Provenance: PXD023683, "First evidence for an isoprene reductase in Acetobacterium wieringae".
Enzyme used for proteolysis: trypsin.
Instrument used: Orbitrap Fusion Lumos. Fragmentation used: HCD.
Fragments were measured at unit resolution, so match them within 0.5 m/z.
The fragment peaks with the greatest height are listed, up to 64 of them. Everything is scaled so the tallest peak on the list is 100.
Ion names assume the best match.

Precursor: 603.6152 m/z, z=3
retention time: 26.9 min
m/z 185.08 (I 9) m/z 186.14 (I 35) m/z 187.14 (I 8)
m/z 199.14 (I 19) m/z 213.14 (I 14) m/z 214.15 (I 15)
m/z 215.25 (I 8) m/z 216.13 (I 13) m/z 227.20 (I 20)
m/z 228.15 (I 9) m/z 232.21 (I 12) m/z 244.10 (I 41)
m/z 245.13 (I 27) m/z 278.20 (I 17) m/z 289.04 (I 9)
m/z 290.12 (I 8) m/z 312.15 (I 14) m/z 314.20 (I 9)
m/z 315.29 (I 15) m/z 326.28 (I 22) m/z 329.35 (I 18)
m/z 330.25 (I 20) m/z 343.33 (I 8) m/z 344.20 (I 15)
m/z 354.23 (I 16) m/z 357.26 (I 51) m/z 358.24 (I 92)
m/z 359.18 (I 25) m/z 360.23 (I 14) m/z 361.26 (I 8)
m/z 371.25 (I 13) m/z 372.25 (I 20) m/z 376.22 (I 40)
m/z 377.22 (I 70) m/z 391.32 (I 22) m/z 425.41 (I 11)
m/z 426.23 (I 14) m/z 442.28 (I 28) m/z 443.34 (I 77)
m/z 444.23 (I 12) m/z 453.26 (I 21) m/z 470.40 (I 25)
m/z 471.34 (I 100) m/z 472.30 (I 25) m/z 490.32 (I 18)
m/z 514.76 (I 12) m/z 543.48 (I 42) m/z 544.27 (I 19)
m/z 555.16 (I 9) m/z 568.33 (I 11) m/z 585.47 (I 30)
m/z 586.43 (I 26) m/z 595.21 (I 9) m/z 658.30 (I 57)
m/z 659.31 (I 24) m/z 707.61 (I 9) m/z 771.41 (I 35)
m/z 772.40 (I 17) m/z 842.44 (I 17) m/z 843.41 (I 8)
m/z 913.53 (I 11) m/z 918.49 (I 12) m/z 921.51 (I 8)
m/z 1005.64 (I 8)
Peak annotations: {"312.15": "y2 +HR", "543.48": "y5 +GSS", "658.30": "y6 +N[+0.9840]", "771.41": "y7 +I", "842.44": "y8 +A", "913.53": "y9 +A", "214.15": "b2 +NV", "377.22": "b3 +Y", "186.14": "a2", "659.31": "y6 iso1", "772.40": "y7 iso1", "843.41": "y8 iso1"}
Best hit: NVYQNYNAAIN[+0.9840]GSSHR
ID confidence: 0.90
Could also be: none in contention
Mods: deamidation on N11 | Calculated mass: 1807.8238 Da | Mass error: -0.0 ppm | Backbone bonds with an ion: 8 of 15 | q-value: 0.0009 | Order not fixed by the main ion series: N1-V2, Q4-N7, G12-S14, H15-R16